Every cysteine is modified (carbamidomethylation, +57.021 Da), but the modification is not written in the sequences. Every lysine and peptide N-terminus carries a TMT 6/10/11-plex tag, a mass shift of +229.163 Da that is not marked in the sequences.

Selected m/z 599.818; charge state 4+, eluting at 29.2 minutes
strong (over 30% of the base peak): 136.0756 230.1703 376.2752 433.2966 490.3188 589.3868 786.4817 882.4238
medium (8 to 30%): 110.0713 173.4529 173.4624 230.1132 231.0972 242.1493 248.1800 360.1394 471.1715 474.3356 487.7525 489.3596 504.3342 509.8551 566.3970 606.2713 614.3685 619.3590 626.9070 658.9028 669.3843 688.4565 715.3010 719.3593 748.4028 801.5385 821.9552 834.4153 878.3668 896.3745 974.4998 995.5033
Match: ECSIYLIGGSIPEEDAGK
Conf.: 0.99
PTMs: only the fixed ones
Chemical formula: C99[13C]8H172N22[15N]2O35S
Calculated mass: 2395.2347 Da
Cleavages seen: 10 of 17
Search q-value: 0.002
Order not shown by the fragments: E1-S3, I7-I11, P12-E13
Interpreted peaks: 136.0756 imm Y, 230.1703 whole tag, 376.2752 y1, 433.2966 y2, 471.1715 int(PEED), 487.7525 y7^2, 504.3342 y3, 606.2713 b3, 619.3590 y4, 719.3593 b4, 748.4028 y5, 882.4238 b5, 974.4998 y7, 995.5033 b6

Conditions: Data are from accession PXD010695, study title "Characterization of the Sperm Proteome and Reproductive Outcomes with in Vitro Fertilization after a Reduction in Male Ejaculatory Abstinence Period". The material is from Homo sapiens. Digestion was done with trypsin. Run on Orbitrap Fusion, fragmented with HCD.